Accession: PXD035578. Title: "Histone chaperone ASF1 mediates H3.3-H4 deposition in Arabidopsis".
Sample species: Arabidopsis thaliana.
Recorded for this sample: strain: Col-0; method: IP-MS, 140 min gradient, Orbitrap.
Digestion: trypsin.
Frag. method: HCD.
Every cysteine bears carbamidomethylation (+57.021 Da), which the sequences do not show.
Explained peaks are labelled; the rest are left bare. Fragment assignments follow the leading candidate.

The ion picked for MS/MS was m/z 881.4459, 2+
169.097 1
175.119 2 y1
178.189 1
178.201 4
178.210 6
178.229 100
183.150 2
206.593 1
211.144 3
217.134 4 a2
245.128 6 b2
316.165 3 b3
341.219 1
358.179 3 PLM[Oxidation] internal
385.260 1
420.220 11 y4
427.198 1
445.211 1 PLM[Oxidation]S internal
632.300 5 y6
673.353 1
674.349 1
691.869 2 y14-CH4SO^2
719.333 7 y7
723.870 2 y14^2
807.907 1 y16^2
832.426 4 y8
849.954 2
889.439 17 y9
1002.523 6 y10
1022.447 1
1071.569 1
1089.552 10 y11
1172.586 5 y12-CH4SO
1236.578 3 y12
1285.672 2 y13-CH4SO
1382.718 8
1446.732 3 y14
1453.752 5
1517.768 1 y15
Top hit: FPAPLM[Oxidation]SLGLSPDGSTR
Confidence: 0.99
PTMs: oxidation on M6
Formula: C77H124N20O25S
Theoretical neutral mass: 1760.8767 Da
Explained intensity: 41%
Backbone bonds with an ion: 12 of 16
Observed mass: 1760.877 Da
Order taken from the database: P4-L5, P12-D13, G14-T16